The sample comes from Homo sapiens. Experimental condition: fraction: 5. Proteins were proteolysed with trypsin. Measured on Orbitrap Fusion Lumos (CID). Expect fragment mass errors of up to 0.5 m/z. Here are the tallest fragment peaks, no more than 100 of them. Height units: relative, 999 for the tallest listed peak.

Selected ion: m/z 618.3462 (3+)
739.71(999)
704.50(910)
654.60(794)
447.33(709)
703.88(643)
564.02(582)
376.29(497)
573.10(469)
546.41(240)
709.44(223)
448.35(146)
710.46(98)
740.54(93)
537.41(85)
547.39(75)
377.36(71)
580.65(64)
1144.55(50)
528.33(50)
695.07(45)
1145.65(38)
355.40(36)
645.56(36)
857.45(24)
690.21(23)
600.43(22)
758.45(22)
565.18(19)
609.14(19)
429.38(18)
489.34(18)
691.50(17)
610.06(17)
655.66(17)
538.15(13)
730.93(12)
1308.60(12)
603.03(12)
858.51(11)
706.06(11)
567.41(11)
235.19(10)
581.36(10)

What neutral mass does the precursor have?
That works out to 1852.017 Da: (m/z − 1.00728) × 3.

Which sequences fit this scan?
[TMT6plex]-YFFAVDTAYVAK[TMT6plex] - high

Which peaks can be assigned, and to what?
355.40,y4++
376.29,y1
377.36,y1 iso1
447.33,y2
448.35,y2 iso1
537.41,b7++
546.41,y3
547.39,y3 iso1
564.02,b8-H2O++
573.10,b8++
645.56,b9-H2O++
654.60,b9++
695.07,b10-H2O++
703.88,b10++
709.44,y4
710.46,y4 iso1
739.71,b11++
758.45,b4
857.45,b5
858.51,b5 iso1
1144.55,b8
1145.65,b8 iso1

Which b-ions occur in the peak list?
b4, b5, b7, b8, b9, b10 and b11.

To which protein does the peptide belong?
Protein YIF1A (YIF1A, O95070), residues 93 to 104.

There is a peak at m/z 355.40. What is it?
Peak at m/z 355.40, assigned y4++: the last 4 residues (YVAK), charge 2+.